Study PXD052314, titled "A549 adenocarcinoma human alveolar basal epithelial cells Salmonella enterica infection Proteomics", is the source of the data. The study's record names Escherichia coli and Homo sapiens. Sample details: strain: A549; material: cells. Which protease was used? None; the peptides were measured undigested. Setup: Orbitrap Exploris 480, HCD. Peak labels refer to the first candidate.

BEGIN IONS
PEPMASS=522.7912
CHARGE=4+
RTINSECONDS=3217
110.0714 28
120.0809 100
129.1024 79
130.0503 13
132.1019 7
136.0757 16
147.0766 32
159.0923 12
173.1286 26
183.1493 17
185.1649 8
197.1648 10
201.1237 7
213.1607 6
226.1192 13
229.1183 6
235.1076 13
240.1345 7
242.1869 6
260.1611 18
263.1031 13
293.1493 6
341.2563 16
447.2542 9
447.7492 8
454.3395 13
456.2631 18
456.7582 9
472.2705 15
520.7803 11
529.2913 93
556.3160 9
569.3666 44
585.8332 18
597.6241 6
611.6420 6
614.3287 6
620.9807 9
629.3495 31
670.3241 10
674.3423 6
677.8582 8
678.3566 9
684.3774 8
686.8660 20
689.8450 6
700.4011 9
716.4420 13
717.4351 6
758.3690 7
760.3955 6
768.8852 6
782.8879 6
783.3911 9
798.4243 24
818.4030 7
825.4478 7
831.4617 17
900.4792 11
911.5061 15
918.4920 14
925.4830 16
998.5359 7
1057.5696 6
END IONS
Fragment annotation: y1 (147.0766); y2 (260.1611); y6 (700.4011); y8^2 (472.2705); y9 (1057.5696); y9^2 (529.2913); y10^2 (585.8332); y11^2 (629.3495); y12^2 (686.8660); y13^2 (760.3955); b2 (242.1869); b3 (341.2563); b4 (454.3395); b5 (569.3666); b6 (716.4420); b7 (831.4617); b8 (918.4920); y1-NH3 (130.0503); y9-NH3^2 (520.7803); y12-H2O^2 (677.8582); y12-NH3^2 (678.3566); b8-H2O (900.4792); int. SI-CO (173.1286); int. IV-CO (185.1649); int. SI (201.1237); int. IV (213.1607); int. ID (229.1183); int. DF-CO (235.1076); int. DF (263.1031); immonium F (120.0809)
Rank 1: KIVIDFDSINSRPSQKLQ
Confidence: 0.99
Modified residues: none
Elemental formula: C92H154N26O29
Calculated mass: 2087.1375 Da
Share of listed intensity explained: 59%
Bonds covered: 12 of 17
Source protein: Deoxycytidylate deaminase (DCTD, P32321)
Location: 161-178
Species: Homo sapiens
Observed mass: 2087.136 Da